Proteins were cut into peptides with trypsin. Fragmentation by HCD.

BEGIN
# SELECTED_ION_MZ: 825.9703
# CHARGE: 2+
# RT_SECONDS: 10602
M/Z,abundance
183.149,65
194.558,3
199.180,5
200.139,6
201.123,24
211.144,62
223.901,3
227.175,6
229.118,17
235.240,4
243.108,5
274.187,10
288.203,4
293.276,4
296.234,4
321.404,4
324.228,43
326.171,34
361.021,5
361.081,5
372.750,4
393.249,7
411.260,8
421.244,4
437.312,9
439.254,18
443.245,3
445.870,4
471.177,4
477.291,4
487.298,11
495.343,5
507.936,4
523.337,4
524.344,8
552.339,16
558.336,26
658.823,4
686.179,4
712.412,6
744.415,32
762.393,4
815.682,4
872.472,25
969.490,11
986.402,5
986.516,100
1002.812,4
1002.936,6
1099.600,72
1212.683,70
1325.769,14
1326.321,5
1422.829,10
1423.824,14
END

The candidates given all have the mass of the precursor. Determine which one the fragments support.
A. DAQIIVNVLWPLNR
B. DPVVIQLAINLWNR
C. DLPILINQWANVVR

Choose C, DLPILINQWANVVR.

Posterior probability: 99%
Fragment ions: {"y2": 274.187, "y4": 487.298, "y5": 558.336, "y6": 744.415, "y7": 872.472, "y8": 986.516, "y9": 1099.600, "y10": 1212.683, "y11": 1325.769, "y12": 1422.829, "b2": 229.118, "b3": 326.171, "b4": 439.254, "b5": 552.339, "y8-NH3": 969.490, "b4-H2O": 421.244, "a2": 201.123, "a4": 411.260, "a5": 524.344, "LP-CO internal": 183.149, "IL-CO internal": 199.180, "LP internal": 211.144, "IL internal": 227.175, "NQ internal": 243.108, "LPI internal": 324.228, "LPIL internal": 437.312, "y12 M+1": 1423.824}